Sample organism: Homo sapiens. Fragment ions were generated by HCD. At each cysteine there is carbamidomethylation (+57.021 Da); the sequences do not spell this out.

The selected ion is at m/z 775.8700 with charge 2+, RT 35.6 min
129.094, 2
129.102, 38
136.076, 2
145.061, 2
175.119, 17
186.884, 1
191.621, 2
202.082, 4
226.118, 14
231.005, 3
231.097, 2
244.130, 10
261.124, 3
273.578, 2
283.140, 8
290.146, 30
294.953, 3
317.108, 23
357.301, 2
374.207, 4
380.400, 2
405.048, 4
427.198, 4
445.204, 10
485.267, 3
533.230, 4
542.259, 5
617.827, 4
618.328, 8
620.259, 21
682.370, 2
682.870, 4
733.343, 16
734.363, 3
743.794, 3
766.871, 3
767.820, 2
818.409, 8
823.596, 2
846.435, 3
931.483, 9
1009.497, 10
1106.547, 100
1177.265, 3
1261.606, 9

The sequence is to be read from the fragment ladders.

Precursor: m/z 775.8700; charge: 2+; neutral mass: 1549.725 Da.

In the y series, reading runs from the C-terminus and begins at water plus a proton (19.018):
y1 175.119: +156.101 = R
y2 290.146: +115.027 = D
y? 533.230: +243.084 = a gap, perhaps D + Q, or E + N, or G + W
y? 620.259: +87.029 = S
y? 733.343: +113.084 = L/I
y? 846.435: +113.092 = L/I
y? 1009.497: +163.062 = Y
y? 1106.547: +97.050 = P
What is left from the last y ion to MH+: 444.19 = a stretch that the mass alone does not identify

b series, read from the N-terminus, starting from a proton (1.007):
b2 145.061: +144.054 = a gap, perhaps G + S
b3 202.082: +57.021 = G
b4 317.108: +115.026 = D
b5 445.204: +128.096 = K
b6 542.259: +97.055 = P
b8 818.409: +276.150 = a gap, perhaps L/I + Y
b9 931.483: +113.074 = L/I
b? 1261.606: +330.123 = a stretch that the mass alone does not identify
Gap from the last b ion to MH+ - H2O: 271.12 = a gap, perhaps D + R

Combined: <gap 144.054>GDKPYLLS<gap 243.084>DR. These steps give only the mass of each gap. Read L as L or I.

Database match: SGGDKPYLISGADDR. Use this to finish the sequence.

Gap 144.054 -> SG (144.053)
Gap 243.084 -> GAD (243.086)
Whole peptide: calculated 1549.737 Da, measured 1549.725.

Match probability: 90%
Peak identities: immonium Y at 136.076, b2 at 145.061, y1 at 175.119, b3 at 202.082, internal DK at 244.130, internal PY at 261.124, y2 at 290.146, b4 at 317.108, internal PYL at 374.207, b5-H2O at 427.198, b5 at 445.204, y5 at 533.230, b6 at 542.259, y11^2 at 617.827, y6 at 620.259, y7 at 733.343, precursor-H2O^2 at 766.871, b8 at 818.409, y8 at 846.435, b9 at 931.483, y9 at 1009.497, y10 at 1106.547, b13 at 1261.606